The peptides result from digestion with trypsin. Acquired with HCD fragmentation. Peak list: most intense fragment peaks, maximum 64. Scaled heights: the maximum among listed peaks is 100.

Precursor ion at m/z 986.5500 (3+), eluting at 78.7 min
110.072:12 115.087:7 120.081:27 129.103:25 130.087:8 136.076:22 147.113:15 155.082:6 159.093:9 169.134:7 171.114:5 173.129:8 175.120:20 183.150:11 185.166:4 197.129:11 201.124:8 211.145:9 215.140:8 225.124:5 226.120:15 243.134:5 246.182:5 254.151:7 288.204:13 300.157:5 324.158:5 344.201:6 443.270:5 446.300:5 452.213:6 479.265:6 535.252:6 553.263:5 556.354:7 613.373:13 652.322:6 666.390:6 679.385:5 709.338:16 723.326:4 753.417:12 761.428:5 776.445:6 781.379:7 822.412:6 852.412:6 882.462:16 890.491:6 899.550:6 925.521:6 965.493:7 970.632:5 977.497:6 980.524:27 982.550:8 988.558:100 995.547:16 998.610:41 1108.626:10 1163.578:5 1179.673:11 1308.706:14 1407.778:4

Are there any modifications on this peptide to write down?
None to report.

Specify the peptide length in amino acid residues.
Residue count: 27.

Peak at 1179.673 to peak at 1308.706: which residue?
With a residue mass of 129.043, glutamate (E) matches the gap of 129.033.

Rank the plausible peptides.
KKGELPVFVPPEQTVEALLESGYSLVK - confident, 99%

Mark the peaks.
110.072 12 unassigned
115.087 7 unassigned
120.081 27 immonium F
129.103 25 b_2^2+
130.087 8 y_1-NH3
136.076 22 immonium Y
147.113 15 y_1
155.082 6 unassigned
159.093 9 unassigned
169.134 7 int(PV-CO)
171.114 5 unassigned
173.129 8 int(TV-CO)
175.120 20 unassigned
183.150 11 int(LP-CO)
185.166 4 unassigned
197.129 11 int(PV)
201.124 8 int(TV)
211.145 9 int(LP)
215.140 8 y_4-NH3^2+
225.124 5 int(EL-H2O)
226.120 15 unassigned
243.134 5 int(EL)
246.182 5 y_2
254.151 7 unassigned
288.204 13 unassigned
300.157 5 int(GEL)
324.158 5 int(PPE)
344.201 6 int(PVF)
443.270 5 b_4
446.300 5 y_4
452.213 6 unassigned
479.265 6 unassigned
535.252 6 unassigned
553.263 5 int(PPEQT)
556.354 7 b_5
613.373 13 unassigned
652.322 6 unassigned
666.390 6 y_6
679.385 5 unassigned
709.338 16 unassigned
723.326 4 unassigned
753.417 12 y_7
761.428 5 unassigned
776.445 6 unassigned
781.379 7 unassigned
822.412 6 unassigned
852.412 6 unassigned
882.462 16 y_8
890.491 6 unassigned
899.550 6 b_8
925.521 6 b_17^2+
965.493 7 unassigned
970.632 5 unassigned
977.497 6 unassigned
980.524 27 y_18^2+
982.550 8 unassigned
988.558 100 unassigned
995.547 16 y_9
998.610 41 b_9
1108.626 10 y_10
1163.578 5 unassigned
1179.673 11 y_11
1308.706 14 y_12
1407.778 4 y_13

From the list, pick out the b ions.
b2, b4, b5, b8, b9 and b17.

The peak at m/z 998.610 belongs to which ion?
m/z 998.610, ion b_9, the first 9 residues (KKGELPVFV), charge 1+.

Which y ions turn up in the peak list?
y1, y2, y4, y6, y7, y8, y9, y10, y11, y12, y13 and y18.